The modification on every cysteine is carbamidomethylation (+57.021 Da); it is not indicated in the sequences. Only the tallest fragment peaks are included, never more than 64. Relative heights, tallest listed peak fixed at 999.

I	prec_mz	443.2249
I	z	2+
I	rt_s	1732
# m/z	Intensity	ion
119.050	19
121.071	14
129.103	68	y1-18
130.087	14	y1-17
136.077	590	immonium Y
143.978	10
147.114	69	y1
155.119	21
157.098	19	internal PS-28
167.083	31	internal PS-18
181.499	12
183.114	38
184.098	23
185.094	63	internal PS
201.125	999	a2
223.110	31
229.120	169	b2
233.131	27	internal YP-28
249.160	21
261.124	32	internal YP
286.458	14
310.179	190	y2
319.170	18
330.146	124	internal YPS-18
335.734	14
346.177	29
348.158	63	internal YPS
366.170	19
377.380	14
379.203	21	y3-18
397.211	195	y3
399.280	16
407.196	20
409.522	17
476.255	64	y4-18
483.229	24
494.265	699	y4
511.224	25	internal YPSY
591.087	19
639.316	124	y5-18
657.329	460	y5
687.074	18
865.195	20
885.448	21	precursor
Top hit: N[Deamidated]LYPSYK 0.99
PTMs: deamidation on N1 | Formula: C42H60N8O13 | Calculated monoisotopic mass: 884.4280 Da | Mass error: +8.2 ppm | Share of listed intensity explained: 90% | Protein: Guanine deaminase (GDA, Q9Y2T3) | Taxon: Homo sapiens | Stretches of unproven order: N1-L2

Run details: The sample was prepared from Homo sapiens. The digestion used trypsin. The data were collected using HCD fragmentation.